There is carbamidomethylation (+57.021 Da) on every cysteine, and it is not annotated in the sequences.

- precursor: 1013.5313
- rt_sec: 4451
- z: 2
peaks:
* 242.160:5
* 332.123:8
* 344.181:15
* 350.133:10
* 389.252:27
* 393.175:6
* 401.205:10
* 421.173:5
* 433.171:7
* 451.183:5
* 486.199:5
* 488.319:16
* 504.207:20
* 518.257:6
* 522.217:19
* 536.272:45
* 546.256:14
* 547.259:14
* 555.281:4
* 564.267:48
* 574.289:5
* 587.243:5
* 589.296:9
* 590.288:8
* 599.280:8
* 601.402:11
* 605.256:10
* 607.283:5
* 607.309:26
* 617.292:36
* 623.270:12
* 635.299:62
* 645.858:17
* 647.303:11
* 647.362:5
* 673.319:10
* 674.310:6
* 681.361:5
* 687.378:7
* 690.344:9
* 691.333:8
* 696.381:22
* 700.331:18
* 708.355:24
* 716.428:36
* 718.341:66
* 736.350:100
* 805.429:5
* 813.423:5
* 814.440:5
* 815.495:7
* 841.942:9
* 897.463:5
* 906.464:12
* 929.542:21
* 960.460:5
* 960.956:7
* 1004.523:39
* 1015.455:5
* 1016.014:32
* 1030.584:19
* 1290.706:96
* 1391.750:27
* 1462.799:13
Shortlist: {"TLEGYATPYTNVDLVTIR": "high, 99%"}
Formula: C91H144N22O30 | Intensity explained: 76% | Cleavages seen: 13 of 17 | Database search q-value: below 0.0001 | Order taken from the database: T1-L2, P8-Y9, T16-R18
Marked peaks:
332.123,int. EGY-18
344.181,b3
350.133,int. EGY
389.252,y3
393.175,int. GYAT
401.205,b4
421.173,int. EGYA
488.319,y4
536.272,a5
546.256,b5-18
564.267,b5
601.402,y5
607.309,a6
617.292,b6-18
635.299,b6
645.858,y11^2
687.378,y12-18^2
696.381,y12^2
708.355,a7
716.428,y6
718.341,b7-18
736.350,b7
813.423,y14^2
815.495,y7
841.942,y15^2
897.463,y16-18^2
906.464,y16^2
929.542,y8
1004.523,prec-18^2
1030.584,y9
1290.706,y11
1391.750,y12
1462.799,y13

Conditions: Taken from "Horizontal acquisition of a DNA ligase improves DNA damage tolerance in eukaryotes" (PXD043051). In terms of species, the sample is from Adineta vaga. Sample conditions: material: whole animal soluble protein extract. The peptides result from digestion with trypsin. The mass spectrometer used for acquisition was timsTOF Pro.